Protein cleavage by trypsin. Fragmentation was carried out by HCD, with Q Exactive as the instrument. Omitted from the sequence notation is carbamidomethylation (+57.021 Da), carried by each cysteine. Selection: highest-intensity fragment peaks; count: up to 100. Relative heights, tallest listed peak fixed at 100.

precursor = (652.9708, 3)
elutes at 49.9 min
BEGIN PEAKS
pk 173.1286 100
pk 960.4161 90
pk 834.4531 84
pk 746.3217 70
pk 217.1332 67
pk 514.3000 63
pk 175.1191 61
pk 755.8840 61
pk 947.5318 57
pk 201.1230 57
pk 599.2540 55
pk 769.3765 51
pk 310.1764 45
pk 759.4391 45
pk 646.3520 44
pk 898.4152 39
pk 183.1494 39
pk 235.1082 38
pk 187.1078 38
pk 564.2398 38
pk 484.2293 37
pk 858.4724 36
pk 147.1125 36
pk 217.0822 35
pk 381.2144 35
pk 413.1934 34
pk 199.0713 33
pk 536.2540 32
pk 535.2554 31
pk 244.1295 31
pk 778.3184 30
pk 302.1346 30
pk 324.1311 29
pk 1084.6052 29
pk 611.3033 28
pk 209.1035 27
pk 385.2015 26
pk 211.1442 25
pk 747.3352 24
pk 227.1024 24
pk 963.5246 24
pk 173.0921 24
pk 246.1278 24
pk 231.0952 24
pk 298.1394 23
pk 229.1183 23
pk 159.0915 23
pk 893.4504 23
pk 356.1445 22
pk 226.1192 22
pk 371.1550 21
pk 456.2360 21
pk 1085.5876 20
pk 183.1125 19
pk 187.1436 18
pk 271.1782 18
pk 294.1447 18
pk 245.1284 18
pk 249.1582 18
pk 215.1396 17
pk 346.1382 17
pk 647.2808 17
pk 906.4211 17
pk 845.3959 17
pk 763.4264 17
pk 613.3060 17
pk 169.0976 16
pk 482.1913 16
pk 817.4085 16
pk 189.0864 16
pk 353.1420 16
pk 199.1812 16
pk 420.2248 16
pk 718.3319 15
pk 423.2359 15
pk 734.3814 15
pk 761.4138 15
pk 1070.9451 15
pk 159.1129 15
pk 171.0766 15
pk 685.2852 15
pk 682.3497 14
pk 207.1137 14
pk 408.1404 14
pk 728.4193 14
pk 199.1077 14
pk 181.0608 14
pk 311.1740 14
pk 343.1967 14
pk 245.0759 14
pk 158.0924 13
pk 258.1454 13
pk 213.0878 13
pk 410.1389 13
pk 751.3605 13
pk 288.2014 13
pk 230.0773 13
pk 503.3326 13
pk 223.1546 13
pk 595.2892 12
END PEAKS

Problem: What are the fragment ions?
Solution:
147.1125  y1
310.1764  y2
381.2144  y3
611.3033  y5
682.3497  y6
769.3765  y7
898.4152  y8
413.1934  b4
484.2293  b5
599.2540  b6
746.3217  b7
845.3959  b8
960.4161  b9
751.3605  y7-H2O
456.2360  a5
718.3319  a7
302.1346  internal ATE
324.1311  internal HAD

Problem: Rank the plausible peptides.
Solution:
1) GFAHADFVDVESATEAYK | 99%

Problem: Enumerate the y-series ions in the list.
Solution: y1, y2, y3, y5, y6, y7 and y8.

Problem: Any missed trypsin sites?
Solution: No, none.

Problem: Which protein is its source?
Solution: 31 kDa ribonucleoprotein, chloroplastic (MMYC01_210098, A0A175VNH0), residues 291 to 308.

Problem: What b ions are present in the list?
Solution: b4, b5, b6, b7, b8 and b9.